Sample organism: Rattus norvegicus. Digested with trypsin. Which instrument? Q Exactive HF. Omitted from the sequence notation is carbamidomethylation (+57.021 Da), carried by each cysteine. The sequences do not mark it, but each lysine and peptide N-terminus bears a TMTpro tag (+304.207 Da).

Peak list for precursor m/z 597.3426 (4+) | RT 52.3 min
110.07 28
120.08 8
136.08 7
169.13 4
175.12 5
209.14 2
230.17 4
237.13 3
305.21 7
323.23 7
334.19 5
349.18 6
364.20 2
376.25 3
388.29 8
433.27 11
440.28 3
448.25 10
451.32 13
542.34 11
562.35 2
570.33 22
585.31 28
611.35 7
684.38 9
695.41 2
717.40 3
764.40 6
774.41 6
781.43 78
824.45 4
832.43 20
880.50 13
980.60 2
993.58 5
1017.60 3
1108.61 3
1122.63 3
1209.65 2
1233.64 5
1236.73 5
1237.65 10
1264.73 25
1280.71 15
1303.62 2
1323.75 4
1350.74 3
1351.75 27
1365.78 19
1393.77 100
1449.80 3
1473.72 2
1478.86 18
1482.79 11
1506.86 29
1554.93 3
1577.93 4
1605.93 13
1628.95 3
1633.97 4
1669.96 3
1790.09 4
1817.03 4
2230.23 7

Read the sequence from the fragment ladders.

The neutral mass calculated from the precursor m/z 597.3426 and charge 4+ is 2385.341 Da.

y series (read from the C-terminus; start 19.018, water plus a proton):
y1 175.12: +156.10 = R
y3 349.18: +174.06 = perhaps S + S
y4 448.25: +99.07 = V
y5 585.31: +137.06 = H
y6 684.38: +99.07 = V
y7 781.43: +97.05 = P
y8 880.50: +99.07 = V
y9 993.58: +113.08 = L/I
y10 1122.63: +129.05 = E
y11 1554.93: +432.30 = K(+304.21)
y12 1669.96: +115.03 = D
y13 1817.03: +147.07 = F
End of the y ladder to MH+: 569.32 = possibly H + Q, after taking off the terminal +304.21 (order not shown)

We read the b series from the N-terminus, starting from a proton (1.007):
b1 376.25: +375.24 = A with the terminal +304.21
b2 433.27: +57.02 = G
b3 570.33: +137.06 = H
b4 717.40: +147.07 = F
b5 832.43: +115.03 = D
b6 1264.73: +432.30 = K(+304.21)
b7 1393.77: +129.04 = E
b8 1506.86: +113.09 = L/I
b9 1605.93: +99.07 = V

From these steps alone: AGHFDKELVPVHV<gap 174.06>R. L stands for leucine or isoleucine, which have the same mass.

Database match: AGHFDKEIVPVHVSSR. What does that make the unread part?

Gap 174.06 -> SS (174.064)
Total: 2385.341 Da calculated, 2385.341 Da from the precursor.

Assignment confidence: 0.99
Peaks accounted for: b7 = 1393.77, y7 = 781.43, b8 = 1506.86, imm H = 110.07, y5 = 585.31, b6 = 1264.73, b3 = 570.33, b5 = 832.43, a7 = 1365.78, a8 = 1478.86, y8 = 880.50, b9 = 1605.93, b2 = 433.27, a3 = 542.34, y4 = 448.25, y6 = 684.38, imm F = 120.08, whole tag = 305.21, y7-NH3 = 764.40, y3 = 349.18, y9 = 993.58, a6 = 1236.73, int(PVH) = 334.19, y1 = 175.12, int(FDKE) = 824.45, y13 = 1817.03, a9 = 1577.93, int(VH) = 237.13, y12 = 1669.96, b4 = 717.40, y11 = 1554.93, b1 = 376.25, y10 = 1122.63, int(VH-CO) = 209.14, int(KE) = 562.35, int(FDK) = 695.41